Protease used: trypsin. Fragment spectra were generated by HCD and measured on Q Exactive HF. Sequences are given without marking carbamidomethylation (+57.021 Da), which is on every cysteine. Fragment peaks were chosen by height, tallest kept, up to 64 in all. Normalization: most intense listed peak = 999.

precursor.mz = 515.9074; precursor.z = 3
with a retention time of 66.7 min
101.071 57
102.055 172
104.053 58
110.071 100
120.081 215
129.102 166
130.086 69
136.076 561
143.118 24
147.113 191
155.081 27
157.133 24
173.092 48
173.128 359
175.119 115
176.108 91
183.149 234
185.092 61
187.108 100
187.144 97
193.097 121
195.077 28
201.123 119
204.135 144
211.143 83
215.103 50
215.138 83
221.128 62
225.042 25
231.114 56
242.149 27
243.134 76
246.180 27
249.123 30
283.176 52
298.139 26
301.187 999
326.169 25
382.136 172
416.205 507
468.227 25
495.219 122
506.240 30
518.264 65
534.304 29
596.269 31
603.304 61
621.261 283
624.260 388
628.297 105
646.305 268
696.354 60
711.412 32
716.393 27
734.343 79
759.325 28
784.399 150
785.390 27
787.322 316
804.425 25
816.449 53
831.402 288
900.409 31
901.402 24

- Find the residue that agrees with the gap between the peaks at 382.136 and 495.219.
  The gap comes to 113.083. The residue that fits is leucine or isoleucine (L/I), residue mass 113.084.

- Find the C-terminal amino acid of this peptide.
  K, that is, lysine.

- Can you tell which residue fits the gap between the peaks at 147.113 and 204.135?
  The observed gap, 57.022, agrees with the residue mass of glycine (G), 57.021.

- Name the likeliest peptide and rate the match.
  {"DEHLEYLETDPGK": 0.99}

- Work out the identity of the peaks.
  147.113 [y1+] | 204.135 [y2+] | 301.187 [y3+] | 646.305 [y6+] | 382.136 [b3+] | 495.219 [b4+] | 624.260 [b5+] | 787.322 [b6+] | 900.409 [b7+] | 129.102 [y1-H2O+] | 130.086 [y1-NH3+] | 187.108 [y2-NH3+] | 283.176 [y3-H2O+] | 628.297 [y6-H2O+] | 596.269 [a5+] | 155.081 [int. PG] | 215.138 [int. LE-CO] | 243.134 [int. LE] | 102.055 [imm. E] | 110.071 [imm. H] | 136.076 [imm. Y]

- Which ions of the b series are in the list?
  b3, b4, b5, b6 and b7.

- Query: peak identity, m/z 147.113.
  At m/z 147.113 the ion is y1+, which denotes the last residue (K), charge 1+.